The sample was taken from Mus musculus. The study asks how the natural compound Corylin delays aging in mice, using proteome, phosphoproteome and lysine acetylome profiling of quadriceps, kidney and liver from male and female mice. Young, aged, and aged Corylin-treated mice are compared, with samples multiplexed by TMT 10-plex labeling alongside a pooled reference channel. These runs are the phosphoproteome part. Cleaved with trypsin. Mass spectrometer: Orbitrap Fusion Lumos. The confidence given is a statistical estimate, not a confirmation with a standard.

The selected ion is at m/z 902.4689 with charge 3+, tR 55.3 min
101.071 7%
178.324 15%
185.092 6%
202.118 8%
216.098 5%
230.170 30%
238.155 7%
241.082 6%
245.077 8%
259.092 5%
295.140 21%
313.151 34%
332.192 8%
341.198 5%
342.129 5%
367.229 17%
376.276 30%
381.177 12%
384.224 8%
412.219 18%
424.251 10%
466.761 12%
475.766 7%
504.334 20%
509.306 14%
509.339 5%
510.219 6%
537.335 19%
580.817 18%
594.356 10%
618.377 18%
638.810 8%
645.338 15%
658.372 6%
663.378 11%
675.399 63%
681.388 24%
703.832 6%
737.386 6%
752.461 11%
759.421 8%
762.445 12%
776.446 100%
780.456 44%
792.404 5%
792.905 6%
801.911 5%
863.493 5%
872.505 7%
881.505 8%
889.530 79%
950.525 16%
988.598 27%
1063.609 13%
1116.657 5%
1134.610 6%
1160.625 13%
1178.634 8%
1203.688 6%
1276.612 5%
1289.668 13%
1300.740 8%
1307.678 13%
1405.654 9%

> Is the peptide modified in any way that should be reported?
Affirmative: a TMT 6/10/11-plex tag on the N-terminus, phosphorylation on S8 and a TMT 6/10/11-plex tag on K21.

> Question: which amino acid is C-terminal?
K = lysine.

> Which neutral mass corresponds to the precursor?
Neutral mass: 2704.385 Da; formula: (m/z − 1.00728) × 3.

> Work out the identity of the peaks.
376.276  y1
504.334  y2
618.377  y3
675.399  y4
776.446  y5
889.530  y6
988.598  y7
1116.657  y8
1203.688  y9
1300.740  y10
367.229  b1
424.251  b2
537.335  b3
594.356  b4
681.388  b5
341.198  b5++
780.456  b6
881.505  b7
1276.612  b10
638.810  b10++
1405.654  b11
658.372  y4-NH3
759.421  y5-NH3
872.505  y6-NH3
663.378  b5-H2O
332.192  b5-H2O++
762.445  b6-H2O
863.493  b7-H2O
950.525  b8-H3PO4
475.766  b8-H3PO4++
1063.609  b9-H3PO4
1178.634  b10-H3PO4
1307.678  b11-H3PO4
509.339  a3
752.461  a6
185.092  int PS
216.098  int SQ
245.077  int DE
295.140  int PSQ-H2O
313.151  int PSQ
342.129  int DEP
412.219  int PSQV
101.071  imm Q
230.170  intact tag

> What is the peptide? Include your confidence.
(tmt)-HGIGSVTS(ph)IDEPSQVITGNQK(tmt)
Confidence: 98%

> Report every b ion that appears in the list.
b1, b2, b3, b4, b5, b6, b7, b10 and b11.

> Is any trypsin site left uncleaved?
No missed sites.

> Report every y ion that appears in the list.
y1, y2, y3, y4, y5, y6, y7, y8, y9 and y10.